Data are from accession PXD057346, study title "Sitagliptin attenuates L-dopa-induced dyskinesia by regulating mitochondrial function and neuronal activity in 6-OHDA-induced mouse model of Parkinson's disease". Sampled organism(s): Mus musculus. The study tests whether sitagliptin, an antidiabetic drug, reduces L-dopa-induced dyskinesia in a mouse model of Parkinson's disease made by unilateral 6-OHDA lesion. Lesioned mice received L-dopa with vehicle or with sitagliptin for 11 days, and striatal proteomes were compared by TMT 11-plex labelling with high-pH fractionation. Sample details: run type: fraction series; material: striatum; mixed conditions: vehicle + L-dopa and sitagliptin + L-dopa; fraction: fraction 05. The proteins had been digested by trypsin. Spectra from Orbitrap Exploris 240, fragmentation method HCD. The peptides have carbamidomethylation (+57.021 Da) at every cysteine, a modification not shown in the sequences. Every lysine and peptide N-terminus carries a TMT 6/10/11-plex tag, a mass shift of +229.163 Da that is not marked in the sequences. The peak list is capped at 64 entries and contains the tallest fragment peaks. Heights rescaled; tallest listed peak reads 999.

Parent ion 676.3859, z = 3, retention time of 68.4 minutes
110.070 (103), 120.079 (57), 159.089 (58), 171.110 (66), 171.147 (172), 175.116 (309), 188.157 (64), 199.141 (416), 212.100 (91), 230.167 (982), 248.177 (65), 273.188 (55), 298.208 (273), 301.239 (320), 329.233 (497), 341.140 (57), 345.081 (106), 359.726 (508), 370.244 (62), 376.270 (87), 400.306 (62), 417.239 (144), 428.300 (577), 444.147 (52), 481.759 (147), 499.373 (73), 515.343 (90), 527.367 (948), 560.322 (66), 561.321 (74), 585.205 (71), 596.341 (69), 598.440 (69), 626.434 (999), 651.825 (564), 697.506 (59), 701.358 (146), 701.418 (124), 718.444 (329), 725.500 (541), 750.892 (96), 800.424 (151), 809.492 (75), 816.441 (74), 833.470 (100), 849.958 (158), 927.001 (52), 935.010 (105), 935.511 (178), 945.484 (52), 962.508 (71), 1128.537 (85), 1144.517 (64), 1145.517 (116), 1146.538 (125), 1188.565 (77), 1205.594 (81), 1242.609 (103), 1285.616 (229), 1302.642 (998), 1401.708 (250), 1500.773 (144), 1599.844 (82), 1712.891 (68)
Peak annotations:
175.116 → y1 +R
718.444 → y3 +WK
359.726 → y3++
833.470 → y4 +D
417.239 → y4++
962.508 → y5 +E
481.759 → y5++
1205.594 → y7 +NE
1302.642 → y8 +P
651.825 → y8++
1401.708 → y9 +V
701.358 → y9++
1500.773 → y10 +V
750.892 → y10++
1599.844 → y11 +V
800.424 → y11++
849.958 → y12++ +V
329.233 → b1 +V
428.300 → b2 +V
527.367 → b3 +V
626.434 → b4 +V
725.500 → b5 +V
515.343 → y2-NH3
701.418 → y3-NH3
816.441 → y4-NH3
945.484 → y5-NH3
1188.565 → y7-NH3
1285.616 → y8-NH3
301.239 → a1
400.306 → a2
499.373 → a3
598.440 → a4
697.506 → a5
171.147 → internal VV-CO
199.141 → internal VV
212.100 → internal PN
298.208 → internal VVV
341.140 → internal PNE
585.205 → internal PNEED
159.089 → W immonium
230.167 → cleaved tag
Interpretation: VVVVVPNEEDWKR
Confidence in the match: 0.99
Molecular formula: C87[13C]8H153N21[15N]2O25
Monoisotopic mass: 2026.1617 Da
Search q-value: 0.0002
Protein's organism: Mus musculus